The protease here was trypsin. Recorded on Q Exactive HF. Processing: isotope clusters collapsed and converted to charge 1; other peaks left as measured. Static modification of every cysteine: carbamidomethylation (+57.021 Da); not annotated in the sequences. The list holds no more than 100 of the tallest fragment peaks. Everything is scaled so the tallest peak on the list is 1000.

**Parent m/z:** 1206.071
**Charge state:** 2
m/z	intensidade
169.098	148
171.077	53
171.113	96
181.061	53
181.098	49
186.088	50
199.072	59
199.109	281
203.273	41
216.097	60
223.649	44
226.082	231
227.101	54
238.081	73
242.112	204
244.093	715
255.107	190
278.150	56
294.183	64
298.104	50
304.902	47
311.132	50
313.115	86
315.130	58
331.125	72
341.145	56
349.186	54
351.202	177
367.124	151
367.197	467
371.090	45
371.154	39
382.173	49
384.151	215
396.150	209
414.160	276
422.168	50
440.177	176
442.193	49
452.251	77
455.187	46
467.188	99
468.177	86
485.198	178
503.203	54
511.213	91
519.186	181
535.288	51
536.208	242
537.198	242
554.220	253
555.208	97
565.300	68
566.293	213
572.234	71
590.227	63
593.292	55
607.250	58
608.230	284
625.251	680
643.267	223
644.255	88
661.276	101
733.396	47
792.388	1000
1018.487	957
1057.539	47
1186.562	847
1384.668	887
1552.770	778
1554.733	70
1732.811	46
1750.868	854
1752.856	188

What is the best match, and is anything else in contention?
NESTASAPTPAPTPAPEPENTGFK
Est. probability: 99%

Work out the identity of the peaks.
internal AP = 169.098; internal PT-CO = 171.113; internal PT-H2O = 181.098; internal PT = 199.109; a2 = 216.097; b2-H2O = 226.082; internal PE = 227.101; b2 = 244.093; y2 = 294.183; b3-H2O = 313.115; b3 = 331.125; internal PEN = 341.145; y3 = 351.202; internal APTP = 367.197; b4-H2O = 414.160; internal PENT = 442.193; y4 = 452.251; b5-H2O = 485.198; b5 = 503.203; internal PAPTPA = 535.288; internal PTPAPT = 565.300; y5 = 566.293; b6-H2O = 572.234; internal PTPAPE = 593.292; b7-H2O = 643.267; b7-NH3 = 644.255; b7 = 661.276; y7 = 792.388; y9 = 1018.487; y11 = 1186.562; y13 = 1384.668; y15 = 1552.770; y17 = 1750.868

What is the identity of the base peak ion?
The annotation at m/z 792.388 is y7, which stands for the last 7 residues (PENTGFK), charge 1+.

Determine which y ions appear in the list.
y2, y3, y4, y5, y7, y9, y11, y13, y15 and y17.

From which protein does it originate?
Acetyltransferase component of pyruvate dehydrogenase complex (SMACR_09047, A0A8S8ZK53), residues 142 to 165.